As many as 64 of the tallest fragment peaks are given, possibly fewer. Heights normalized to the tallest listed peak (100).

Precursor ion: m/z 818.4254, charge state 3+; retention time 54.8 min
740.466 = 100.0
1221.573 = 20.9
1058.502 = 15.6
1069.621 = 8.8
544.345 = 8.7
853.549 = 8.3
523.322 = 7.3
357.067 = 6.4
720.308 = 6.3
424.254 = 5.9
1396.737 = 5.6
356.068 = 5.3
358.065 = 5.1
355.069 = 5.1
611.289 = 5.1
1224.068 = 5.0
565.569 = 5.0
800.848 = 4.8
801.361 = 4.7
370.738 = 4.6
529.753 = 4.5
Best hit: KDVHFTQMAYYSEIPVGGLVAK
Confidence: 90%
Mods: none
Mass error: +3.4 ppm
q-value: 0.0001
Protein: N-alpha-acetyltransferase NAT5 (NAT5, Q08689)
Residues: 56-77
Neutral mass: 2452.254 Da
Assignments:
ion	m/z
y8 2+	370.738
internal-PVGGL	424.254
internal-PVGGLV	523.322
b9 2+	529.753
y6	544.345
b10 2+	611.289
y8	740.466
b13 2+	800.848
y9	853.549
b9	1058.502
y11	1069.621
b10	1221.573

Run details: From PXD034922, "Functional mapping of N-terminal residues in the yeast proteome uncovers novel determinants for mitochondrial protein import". This sample is of Saccharomyces cerevisiae origin. The study tests whether N-terminal acetyltransferases NatA, NatB and NatC bind translating ribosomes that make specific sets of proteins, especially mitochondrial precursors for NatC. Protein A-tagged catalytic subunits (Ard1p, Nat3p, Mak3p) were immunoprecipitated by selective translating ribosome affinity purification, with an untagged strain as control. Co-purified proteins were identified by label-free LC-MS/MS in two independent experiments. The sample: strain: BY4741; material: cells; genotype: ARD1-protein A tagged; treatment: bait Ard1p (NatA); extract: IgG affinity purification of translating ribosomes (sel-TRAP). The digest was prepared with trypsin. The peptide ions were fragmented by HCD; the mass spectrometer was Q Exactive.